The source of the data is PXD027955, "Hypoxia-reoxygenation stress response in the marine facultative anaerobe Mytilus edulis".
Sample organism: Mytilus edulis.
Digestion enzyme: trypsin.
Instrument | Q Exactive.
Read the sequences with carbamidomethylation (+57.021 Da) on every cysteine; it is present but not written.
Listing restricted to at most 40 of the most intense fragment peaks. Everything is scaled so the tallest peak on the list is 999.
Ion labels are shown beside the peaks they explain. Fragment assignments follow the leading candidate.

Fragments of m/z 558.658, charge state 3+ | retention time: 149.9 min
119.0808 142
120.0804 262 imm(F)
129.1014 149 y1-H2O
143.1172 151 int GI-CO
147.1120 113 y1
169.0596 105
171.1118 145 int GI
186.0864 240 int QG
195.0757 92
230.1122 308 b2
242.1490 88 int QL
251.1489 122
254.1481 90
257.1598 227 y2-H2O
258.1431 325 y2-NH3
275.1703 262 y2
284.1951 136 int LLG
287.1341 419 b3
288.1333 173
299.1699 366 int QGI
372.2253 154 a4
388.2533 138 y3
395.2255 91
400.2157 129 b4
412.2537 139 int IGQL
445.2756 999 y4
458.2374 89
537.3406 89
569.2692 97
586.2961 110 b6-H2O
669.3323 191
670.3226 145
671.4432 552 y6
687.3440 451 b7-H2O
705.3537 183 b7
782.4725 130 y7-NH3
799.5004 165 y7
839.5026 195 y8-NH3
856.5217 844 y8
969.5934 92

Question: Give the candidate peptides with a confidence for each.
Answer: TQGIFGTIGQLLGLQK 99%